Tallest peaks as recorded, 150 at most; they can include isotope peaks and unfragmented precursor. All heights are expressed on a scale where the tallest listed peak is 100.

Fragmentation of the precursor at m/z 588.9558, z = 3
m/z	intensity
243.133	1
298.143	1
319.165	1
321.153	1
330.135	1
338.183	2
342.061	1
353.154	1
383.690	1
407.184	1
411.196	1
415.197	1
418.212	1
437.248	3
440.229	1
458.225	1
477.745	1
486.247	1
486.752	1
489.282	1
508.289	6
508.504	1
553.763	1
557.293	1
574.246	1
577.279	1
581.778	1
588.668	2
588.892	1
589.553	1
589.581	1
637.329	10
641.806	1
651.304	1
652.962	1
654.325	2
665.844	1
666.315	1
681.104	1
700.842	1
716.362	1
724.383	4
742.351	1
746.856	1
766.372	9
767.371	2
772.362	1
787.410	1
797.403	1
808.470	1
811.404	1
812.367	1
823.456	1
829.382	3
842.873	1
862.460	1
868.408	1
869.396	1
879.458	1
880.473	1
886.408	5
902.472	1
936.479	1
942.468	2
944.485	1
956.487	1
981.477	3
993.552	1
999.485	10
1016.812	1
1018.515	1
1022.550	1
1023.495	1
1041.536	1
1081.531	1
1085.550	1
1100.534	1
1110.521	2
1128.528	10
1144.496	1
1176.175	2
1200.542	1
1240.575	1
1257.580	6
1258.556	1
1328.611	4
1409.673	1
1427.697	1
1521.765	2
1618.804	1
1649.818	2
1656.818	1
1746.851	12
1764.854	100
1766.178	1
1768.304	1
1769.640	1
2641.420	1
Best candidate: DRENGTRGLNLGFC[Carbamidomethyl]R
Certainty: 0.90
Runners-up: none in contention
Modifications: carbamidomethylation on C14 | Calculated mass: 1763.8485 Da | Precursor error: -1.7 ppm | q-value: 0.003 | Protein: 3-hydroxybutyrate dehydrogenase, type 1 (Bdh1, A0A338P6R2) | Position in protein: 22-36 | Observed mass: 1763.846 Da
Fragment annotation:
383.690  y6²⁺
415.197  b7²⁺
440.229  y7²⁺
766.372  y6
767.371  y6 M+1
812.367  b7-NH3
829.382  b7
868.408  b8-H2O
869.396  b8-NH3
879.458  y7
886.408  b8
936.479  y8
981.477  b9-H2O
999.485  b9
1649.818  y14
1764.854  precursor

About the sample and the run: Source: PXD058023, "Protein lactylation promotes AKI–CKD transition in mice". Organism of origin: Mus musculus. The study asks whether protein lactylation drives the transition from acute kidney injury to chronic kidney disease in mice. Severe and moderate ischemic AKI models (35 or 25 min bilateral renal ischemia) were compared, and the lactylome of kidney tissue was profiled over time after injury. Conditions of this sample: material: kidney. The digest was prepared with trypsin. Instrument used: timsTOF Pro. These are deconvoluted peaks, so an ion of higher charge, the precursor included, can appear at its 1+ m/z.